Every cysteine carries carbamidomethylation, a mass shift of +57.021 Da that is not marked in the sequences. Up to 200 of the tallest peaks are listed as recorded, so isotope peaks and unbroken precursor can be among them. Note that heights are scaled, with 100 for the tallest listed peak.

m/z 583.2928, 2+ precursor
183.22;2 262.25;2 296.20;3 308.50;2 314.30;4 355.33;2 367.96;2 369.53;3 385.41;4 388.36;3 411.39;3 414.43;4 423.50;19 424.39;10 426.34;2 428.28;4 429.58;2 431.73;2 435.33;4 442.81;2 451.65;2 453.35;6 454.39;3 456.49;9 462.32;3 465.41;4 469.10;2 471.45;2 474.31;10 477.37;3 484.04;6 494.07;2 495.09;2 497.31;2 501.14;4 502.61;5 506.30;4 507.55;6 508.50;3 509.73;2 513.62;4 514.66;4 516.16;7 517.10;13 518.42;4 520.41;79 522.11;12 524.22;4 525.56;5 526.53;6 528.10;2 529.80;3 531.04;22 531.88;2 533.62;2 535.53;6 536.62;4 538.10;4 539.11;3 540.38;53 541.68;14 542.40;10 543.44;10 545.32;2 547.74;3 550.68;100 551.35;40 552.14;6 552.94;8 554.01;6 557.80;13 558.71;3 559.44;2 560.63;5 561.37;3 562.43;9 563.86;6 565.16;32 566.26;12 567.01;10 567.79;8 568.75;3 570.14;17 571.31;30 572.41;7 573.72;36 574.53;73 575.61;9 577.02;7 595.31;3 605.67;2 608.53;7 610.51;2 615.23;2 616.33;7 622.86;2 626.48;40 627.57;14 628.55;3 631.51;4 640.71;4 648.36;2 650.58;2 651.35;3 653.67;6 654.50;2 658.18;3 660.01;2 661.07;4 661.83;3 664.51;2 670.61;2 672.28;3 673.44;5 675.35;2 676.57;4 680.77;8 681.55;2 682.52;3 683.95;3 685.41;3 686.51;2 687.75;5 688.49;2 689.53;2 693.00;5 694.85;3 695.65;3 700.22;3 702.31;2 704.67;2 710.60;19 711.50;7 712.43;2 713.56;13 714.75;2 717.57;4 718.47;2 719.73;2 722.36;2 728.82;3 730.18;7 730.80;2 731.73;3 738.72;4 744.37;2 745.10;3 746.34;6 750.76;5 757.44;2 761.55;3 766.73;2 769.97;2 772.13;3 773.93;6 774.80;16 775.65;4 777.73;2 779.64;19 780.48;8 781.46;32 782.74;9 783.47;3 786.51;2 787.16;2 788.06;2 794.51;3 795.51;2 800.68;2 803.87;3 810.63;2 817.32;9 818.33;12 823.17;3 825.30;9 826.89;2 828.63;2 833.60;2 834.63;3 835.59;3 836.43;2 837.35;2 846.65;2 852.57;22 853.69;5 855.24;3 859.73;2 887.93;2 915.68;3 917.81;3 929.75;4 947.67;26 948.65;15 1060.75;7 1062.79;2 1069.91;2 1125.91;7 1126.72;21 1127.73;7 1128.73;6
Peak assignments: p-H2O++ at 574.53, y5+ at 540.38, b7+ at 626.48, y8+ at 781.46, b10+ or y10-H2O+ at 947.67, y9+ at 852.57, y7+ at 710.60, b7+ iso1 at 627.57, b8+ at 713.56, b5+ at 456.49, b11+ at 1060.75, y7+ iso1 at 711.50, y4+ at 453.35, y9+ iso1 at 853.69, b4+ at 385.41, b3+ at 314.30, y4-H2O+ at 435.33, b8+ iso1 at 714.75
Leading candidate: EAIAAGLSSM[Oxidation]LS
Confidence in the match: 99%
PTMs: oxidation on M10 | Chemical formula: C48H84N12O19S | Precursor error: +1.2 ppm | Matched intensity: 23% | Bond coverage: 6 of 11 | Protein: Chalcone isomerase domain-containing protein (SELMODRAFT_428339, D8T2I6) | Location: 228-239 | Order not shown by the fragments: E1-I3, G6-L7, S9-L11

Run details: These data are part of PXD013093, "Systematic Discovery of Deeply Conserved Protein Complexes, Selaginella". The sample analysed here came from Selaginella moellendorffii. Sample conditions: run type: fraction series; material: green tissue; extract: native protein extract, size exclusion chromatography; fraction: SEC fraction 30. Enzyme: trypsin. The instrument was Orbitrap Fusion Lumos. Fragments were measured at unit resolution, so match them within 0.5 m/z.